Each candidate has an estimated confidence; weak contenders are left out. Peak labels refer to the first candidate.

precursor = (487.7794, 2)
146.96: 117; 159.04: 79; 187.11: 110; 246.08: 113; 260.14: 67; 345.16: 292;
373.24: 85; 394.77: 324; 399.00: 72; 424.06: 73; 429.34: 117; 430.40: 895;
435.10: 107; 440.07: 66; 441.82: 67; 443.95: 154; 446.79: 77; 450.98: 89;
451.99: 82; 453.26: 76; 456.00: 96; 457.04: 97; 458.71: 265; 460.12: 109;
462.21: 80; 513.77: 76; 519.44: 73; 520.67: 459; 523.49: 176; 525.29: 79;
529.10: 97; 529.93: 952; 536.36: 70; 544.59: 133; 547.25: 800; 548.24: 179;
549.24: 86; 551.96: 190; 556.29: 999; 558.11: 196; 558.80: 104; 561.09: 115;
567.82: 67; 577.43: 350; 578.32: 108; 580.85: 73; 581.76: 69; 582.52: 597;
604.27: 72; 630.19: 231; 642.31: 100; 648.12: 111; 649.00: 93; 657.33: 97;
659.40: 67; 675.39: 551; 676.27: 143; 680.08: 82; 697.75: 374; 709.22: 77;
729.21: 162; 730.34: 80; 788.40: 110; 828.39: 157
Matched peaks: 146.96 -> y1, 159.04 -> a2, 187.11 -> b2, 246.08 -> y2, 345.16 -> y3, 394.77 -> y7^2, 430.40 -> y8^2, 460.12 -> y4, 547.25 -> y5, 548.24 -> y5+i, 630.19 -> b6, 657.33 -> y6-18, 675.39 -> y6, 676.27 -> y6+i, 729.21 -> b7, 730.34 -> b7+i, 788.40 -> y7, 828.39 -> b8
Peptide matches:
1. DALKSDVVK	99%
Mods: none
Molecular formula: C42H75N11O15
Calculated mass: 973.5444 Da
Share of listed intensity explained: 37%
Protein's organism: Schizosaccharomyces pombe
Precursor neutral mass: 973.544 Da

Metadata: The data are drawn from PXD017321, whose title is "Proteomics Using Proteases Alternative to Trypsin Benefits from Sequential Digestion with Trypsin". Sample species: Schizosaccharomyces pombe OY26. Conditions of this sample: strain: oy26; material: whole cell lysate; extract: in-gel digest with AspN. Digestion: Asp-N. The instrument in this experiment was LTQ Orbitrap Elite; ions were fragmented by CID. Fragment tolerance: 0.5 m/z.